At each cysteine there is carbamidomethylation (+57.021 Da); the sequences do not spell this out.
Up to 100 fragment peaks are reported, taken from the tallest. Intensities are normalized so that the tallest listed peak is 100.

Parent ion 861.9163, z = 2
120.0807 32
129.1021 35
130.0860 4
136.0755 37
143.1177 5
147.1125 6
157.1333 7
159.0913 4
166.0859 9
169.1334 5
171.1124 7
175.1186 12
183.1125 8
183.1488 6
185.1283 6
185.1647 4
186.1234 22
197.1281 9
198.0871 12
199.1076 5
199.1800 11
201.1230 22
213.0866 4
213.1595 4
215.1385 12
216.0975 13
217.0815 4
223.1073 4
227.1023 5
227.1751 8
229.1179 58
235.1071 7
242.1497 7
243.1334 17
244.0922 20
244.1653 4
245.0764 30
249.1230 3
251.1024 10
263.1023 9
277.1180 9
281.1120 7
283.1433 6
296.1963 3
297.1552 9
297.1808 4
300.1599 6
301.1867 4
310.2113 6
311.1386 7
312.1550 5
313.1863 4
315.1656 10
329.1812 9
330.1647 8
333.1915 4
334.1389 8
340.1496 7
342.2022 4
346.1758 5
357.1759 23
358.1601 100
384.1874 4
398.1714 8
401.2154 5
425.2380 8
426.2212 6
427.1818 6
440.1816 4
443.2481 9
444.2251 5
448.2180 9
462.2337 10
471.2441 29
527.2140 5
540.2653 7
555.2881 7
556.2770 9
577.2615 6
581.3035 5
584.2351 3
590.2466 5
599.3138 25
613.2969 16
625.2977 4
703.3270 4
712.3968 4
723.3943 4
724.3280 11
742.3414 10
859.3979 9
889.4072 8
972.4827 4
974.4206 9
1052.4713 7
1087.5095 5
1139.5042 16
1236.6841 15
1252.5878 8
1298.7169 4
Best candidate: IDELLSYFEGKFDF
Probability correct: 0.99
Molecular formula: C83H115N15O25
Cleavages seen: 11 of 13
Protein match: Glycine--tRNA ligase (glyQS, A3DF15)
Residues: 449-462
Observed mass: 1721.818 Da
Residues the ladder does not order: I1-D2, K11-F12
Annotation: y(1) 166.0859, y(2) 281.1120, y(4) 556.2770, y(5) 613.2969, y(6) 742.3414, y(7) 889.4072, y(8) 1052.4713, y(9) 1139.5042, y(10) 1252.5878, b(2) 229.1179, b(3) 358.1601, b(4) 471.2441, y(2)-H2O 263.1023, y(6)-H2O 724.3280, b(3)-H2O 340.1496, a(2) 201.1230, a(3) 330.1647, a(4) 443.2481, int. EGK-H2O 297.1552, int. EGK 315.1656, int. GKF 333.1915, int. FEG 334.1389, int. SYF 398.1714, int. YFE 440.1816, int. GKFD 448.2180, int. FEGK 462.2337, int. SYFE 527.2140, immonium F 120.0807, immonium Y 136.0755

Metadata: The sample: organism: SEM1b microbial consortium (Ruminiclostridium thermocellum, Coprothermobacter proteolyticus, Methanothermobacter thermautotrophicus and others); material: cells from culture; medium: spruce cellulose medium; time: 18 h. Protease used: trypsin. Spectra from Q Exactive, fragmentation method HCD.